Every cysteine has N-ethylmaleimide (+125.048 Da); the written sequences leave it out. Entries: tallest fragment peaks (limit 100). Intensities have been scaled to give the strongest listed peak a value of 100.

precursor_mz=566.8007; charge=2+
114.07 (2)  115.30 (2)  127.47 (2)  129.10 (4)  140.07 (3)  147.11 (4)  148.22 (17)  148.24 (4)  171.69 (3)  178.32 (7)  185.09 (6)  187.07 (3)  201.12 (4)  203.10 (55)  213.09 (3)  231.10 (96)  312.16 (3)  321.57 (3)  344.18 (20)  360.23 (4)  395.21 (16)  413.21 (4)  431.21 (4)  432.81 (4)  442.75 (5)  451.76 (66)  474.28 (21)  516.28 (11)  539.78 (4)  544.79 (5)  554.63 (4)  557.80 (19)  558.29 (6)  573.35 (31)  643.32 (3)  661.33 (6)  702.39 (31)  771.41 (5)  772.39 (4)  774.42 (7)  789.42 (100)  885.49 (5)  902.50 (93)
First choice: TELSEVNGRK
P(correct): 99%
Chemical formula: C46H81N15O18
Mass error: -1.4 ppm
Cleavages seen: 8 of 9
Taxon: Rhodotorula toruloides
Residues the ladder does not order: G8-R9
Fragment ions: y1-18 (129.10), y1 (147.11), internal LS (201.12), a2 (203.10), b2-18 (213.09), b2 (231.10), b3 (344.18), y3 (360.23), y7(2+) (395.21), b4-18 (413.21), b4 (431.21), y8-18(2+) (442.75), y8(2+) (451.76), y4 (474.28), y9(2+) (516.28), p-18(2+) (557.80), p-17(2+) (558.29), y5 (573.35), y6 (702.39), y7-18 (771.41), y7-17 (772.39), y7 (789.42), y8 (902.50)

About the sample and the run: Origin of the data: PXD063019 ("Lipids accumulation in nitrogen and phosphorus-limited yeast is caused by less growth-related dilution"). Organisms in this study: Yarrowia lipolytica and Rhodotorula toruloides. The sample: strain: IFO0880; material: cells; method: label-free data-dependent acquisition, Orbitrap Fusion Lumos. Protease: trypsin. The experiment used HCD for fragmentation.